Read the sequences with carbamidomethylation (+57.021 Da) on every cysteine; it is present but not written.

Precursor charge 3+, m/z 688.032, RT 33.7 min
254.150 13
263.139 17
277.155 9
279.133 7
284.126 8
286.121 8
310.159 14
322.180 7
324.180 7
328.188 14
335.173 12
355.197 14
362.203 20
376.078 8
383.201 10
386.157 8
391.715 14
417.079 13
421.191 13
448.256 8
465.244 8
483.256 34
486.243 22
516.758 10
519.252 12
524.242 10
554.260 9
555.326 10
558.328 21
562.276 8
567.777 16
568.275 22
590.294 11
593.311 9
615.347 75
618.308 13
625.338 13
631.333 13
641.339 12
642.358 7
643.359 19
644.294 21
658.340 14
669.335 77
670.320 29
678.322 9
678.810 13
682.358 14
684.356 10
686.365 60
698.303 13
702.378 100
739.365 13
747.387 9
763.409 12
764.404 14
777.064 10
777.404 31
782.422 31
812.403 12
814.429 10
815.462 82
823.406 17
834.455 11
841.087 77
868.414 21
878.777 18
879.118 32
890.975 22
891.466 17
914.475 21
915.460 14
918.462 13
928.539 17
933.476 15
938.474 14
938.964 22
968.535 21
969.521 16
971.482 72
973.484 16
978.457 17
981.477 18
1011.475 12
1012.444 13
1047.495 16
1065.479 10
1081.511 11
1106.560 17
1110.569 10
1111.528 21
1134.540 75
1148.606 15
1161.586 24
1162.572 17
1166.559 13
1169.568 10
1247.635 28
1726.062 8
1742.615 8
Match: GRLEVMPMGYLLSGPVGTGK
ID confidence: very strong, 99%
Elemental formula: C91H152N24O26S2; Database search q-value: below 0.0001; Residues the ladder does not order: G1-V5, P7-G9, P15-V16, G17-K20
Assigned peaks: 254.15 -> internal GPV, 286.12 -> internal PMG, 335.17 -> b6-NH3^2+, 355.20 -> internal LSGP, 362.20 -> y4, 486.24 -> b9^2+, 555.33 -> b5, 558.33 -> y6, 567.78 -> b10^2+, 568.28 -> b10^2+ M+1, 615.35 -> y7, 631.33 -> y13-H2O^2+, 669.34 -> b6-NH3, 682.36 -> precursor-NH3^3+, 686.37 -> b6, 702.38 -> y8, 815.46 -> y9, 928.54 -> y10, 971.48 -> b9, 1134.54 -> b10, 1247.64 -> b11

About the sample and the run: The sample was taken from Myxococcus xanthus. Experimental condition: material: cells; treatment: biotin 100 µM and cephalexin 35 µg/ml; time: 4 h; medium: 1% CTT liquid medium; extract: streptavidin enrichment of biotinylated proteins, on-bead tryptic digest. The sample was digested using trypsin. MS/MS on Orbitrap Exploris 480, fragmentation by HCD.